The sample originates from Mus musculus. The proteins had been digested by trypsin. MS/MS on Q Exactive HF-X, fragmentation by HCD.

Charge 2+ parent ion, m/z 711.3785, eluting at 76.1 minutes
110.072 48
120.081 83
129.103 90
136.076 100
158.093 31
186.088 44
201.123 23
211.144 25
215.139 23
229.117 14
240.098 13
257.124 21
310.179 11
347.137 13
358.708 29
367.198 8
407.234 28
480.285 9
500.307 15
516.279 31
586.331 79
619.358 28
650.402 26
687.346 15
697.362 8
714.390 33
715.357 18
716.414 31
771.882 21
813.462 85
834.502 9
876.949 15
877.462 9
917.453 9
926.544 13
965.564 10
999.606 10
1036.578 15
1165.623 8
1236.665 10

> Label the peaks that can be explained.
y1-H2O at 129.103; immonium Y at 136.076; a2 at 158.093; b2 at 186.088; b3-NH3 at 240.098; b3 at 257.124; y2 at 310.179; y3 at 367.198; y4 at 480.285; y7 at 834.502; y8 at 965.564; y9 at 1036.578; y10 at 1165.623; y11 at 1236.665

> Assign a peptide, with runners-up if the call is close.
{"NAAEAMLLQLGYK": "99%"}

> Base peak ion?
That peak, m/z 136.076, is immonium Y: the immonium ion of tyrosine.

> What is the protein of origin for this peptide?
Double-stranded RNA-binding protein Staufen homolog 2 (Stau2, Q8CJ67), residues 364 to 376.

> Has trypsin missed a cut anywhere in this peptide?
Zero.